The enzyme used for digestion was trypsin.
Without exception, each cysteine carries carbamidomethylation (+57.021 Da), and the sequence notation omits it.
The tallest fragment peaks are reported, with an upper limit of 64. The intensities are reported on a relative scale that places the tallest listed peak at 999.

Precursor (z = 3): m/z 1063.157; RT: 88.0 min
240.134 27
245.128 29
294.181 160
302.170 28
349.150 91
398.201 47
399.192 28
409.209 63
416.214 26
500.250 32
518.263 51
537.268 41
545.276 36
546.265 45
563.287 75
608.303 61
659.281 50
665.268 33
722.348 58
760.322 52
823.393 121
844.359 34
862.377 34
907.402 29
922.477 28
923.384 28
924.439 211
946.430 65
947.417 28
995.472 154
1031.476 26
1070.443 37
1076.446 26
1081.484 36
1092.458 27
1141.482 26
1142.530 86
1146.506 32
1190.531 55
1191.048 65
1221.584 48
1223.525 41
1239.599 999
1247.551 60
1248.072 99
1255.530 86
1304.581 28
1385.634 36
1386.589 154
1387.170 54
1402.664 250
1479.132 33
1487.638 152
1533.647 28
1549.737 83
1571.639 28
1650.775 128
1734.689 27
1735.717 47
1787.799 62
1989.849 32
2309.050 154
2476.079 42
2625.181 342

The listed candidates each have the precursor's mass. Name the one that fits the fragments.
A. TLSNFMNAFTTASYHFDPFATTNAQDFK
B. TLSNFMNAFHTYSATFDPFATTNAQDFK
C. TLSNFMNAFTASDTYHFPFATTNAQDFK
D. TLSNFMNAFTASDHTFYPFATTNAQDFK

D (TLSNFMNAFTASDHTFYPFATTNAQDFK). b and y ions matched to peaks: 18 for A, 18 for B, 18 for C and 21 for D.

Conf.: 99%
Peaks accounted for: 245.128 is internal PF | 294.181 is y2 | 302.170 is b3 | 349.150 is internal SNF | 398.201 is b4-H2O | 399.192 is b4-NH3 | 409.209 is y3 | 416.214 is b4 | 518.263 is internal PFATT | 537.268 is y4 | 545.276 is b5-H2O | 563.287 is b5 | 608.303 is y5 | 722.348 is y6 | 823.393 is y7 | 862.377 is b8-NH3 | 907.402 is y8-NH3 | 924.439 is y8 | 995.472 is y9 | 1081.484 is y19++ | 1142.530 is y10 | 1146.506 is y20-NH3++ | 1190.531 is y21++ | 1221.584 is y11-H2O | 1239.599 is y11 | 1247.551 is y22++ | 1304.581 is y23-NH3++ | 1385.634 is y12-NH3 | 1402.664 is y12 | 1549.737 is y13 | 1650.775 is y14 | 2309.050 is y20 | 2625.181 is y23